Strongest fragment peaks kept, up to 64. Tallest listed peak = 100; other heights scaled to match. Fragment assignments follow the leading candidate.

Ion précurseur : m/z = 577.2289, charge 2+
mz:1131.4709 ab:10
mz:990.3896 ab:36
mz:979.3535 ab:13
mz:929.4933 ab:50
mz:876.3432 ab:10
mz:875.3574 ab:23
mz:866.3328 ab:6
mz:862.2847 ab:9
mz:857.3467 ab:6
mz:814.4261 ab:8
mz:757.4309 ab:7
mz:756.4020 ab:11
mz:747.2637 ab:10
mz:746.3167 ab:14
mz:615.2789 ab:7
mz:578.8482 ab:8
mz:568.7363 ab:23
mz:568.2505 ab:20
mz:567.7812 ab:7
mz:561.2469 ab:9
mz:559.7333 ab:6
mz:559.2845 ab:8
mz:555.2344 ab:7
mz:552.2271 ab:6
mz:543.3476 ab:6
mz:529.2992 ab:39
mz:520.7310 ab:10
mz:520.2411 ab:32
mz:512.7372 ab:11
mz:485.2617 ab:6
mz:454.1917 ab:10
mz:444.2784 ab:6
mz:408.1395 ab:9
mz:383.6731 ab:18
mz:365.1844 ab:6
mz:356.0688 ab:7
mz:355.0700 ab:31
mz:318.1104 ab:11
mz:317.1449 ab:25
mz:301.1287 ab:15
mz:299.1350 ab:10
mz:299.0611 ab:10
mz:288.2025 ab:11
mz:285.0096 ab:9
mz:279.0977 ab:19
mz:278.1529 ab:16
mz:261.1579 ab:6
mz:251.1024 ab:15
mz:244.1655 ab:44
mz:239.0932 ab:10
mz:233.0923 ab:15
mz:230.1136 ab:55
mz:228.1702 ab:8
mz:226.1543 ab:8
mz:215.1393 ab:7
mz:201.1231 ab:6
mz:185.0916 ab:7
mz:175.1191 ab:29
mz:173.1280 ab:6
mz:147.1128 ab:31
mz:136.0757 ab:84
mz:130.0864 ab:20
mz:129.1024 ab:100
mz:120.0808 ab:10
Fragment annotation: 147.11 -> y1 +K; 278.15 -> y2 +M; 365.18 -> y3 +S; 615.28 -> y5 +VE(+21.98); 746.32 -> y6 +M; 875.36 -> y7 +E; 990.39 -> y8 +D; 279.10 -> b2 +YD; 408.14 -> b3 +E; 129.10 -> y1-H2O; 130.09 -> y1-NH3; 299.14 -> y5-H2O++; 857.35 -> y7-H2O; 251.10 -> a2; 136.08 -> immonium Y
First choice: YDEMVESMK with a sodium ion in place of a proton (+21.982 Da) (unlocalised)
Assignment confidence: 90%
Protein match: 14-3-3 protein epsilon (YWHAE, P62258); Species: Homo sapiens; Neutral mass: 1152.443 Da

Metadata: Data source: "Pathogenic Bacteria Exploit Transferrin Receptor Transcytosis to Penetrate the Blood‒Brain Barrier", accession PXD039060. Origin (species): Homo sapiens. Sample conditions: strain: HBMEC (human brain microvascular endothelial cells). Protein digestion was performed with trypsin. Mass spectrometer Q Exactive HF, fragmentation HCD.